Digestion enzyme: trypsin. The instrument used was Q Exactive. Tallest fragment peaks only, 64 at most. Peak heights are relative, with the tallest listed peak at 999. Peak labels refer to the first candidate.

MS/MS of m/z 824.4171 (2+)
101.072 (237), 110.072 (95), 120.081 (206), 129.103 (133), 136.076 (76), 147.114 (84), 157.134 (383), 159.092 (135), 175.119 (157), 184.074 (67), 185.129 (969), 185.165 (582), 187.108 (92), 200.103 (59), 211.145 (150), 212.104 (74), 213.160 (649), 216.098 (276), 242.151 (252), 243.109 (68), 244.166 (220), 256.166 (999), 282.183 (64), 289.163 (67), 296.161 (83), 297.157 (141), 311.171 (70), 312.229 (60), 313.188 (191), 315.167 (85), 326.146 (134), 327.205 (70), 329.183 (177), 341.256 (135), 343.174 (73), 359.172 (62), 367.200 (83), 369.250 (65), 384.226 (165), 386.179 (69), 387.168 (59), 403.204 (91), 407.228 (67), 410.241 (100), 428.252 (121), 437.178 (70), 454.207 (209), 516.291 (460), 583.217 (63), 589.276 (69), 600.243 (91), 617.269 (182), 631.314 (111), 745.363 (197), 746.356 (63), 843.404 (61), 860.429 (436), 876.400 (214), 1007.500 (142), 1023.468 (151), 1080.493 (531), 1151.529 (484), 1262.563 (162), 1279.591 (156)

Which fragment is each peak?
y1 +R at 175.119, y2 +N at 289.163, y3 +N at 403.204, y4 +L at 516.291, y5 +D at 631.314, y6 +N at 745.363, y7 +M at 876.400, y8 +F at 1023.468, y9 +G at 1080.493, y10 +A at 1151.529, y11 +Q at 1279.591, b2 +IA at 185.129, b3 +A at 256.166, b4 +L at 369.250, y3-NH3 at 386.179, y11-NH3 at 1262.563, a2 at 157.134, a4 at 341.256, internal QA at 200.103, internal LQ at 242.151, internal ALQ at 313.188, internal AALQ at 384.226, immonium Q at 101.072, immonium F at 120.081

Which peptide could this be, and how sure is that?
IAALQAGFMNDLNNR
Probability: 99%
Alternatives: none close

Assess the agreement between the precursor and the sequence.
That is an error of -0.1 ppm, since the calculated m/z is 824.4172.

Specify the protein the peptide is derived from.
Altered inheritance of mitochondria protein 21 (NCU04757, Q7S696), residues 750 to 764.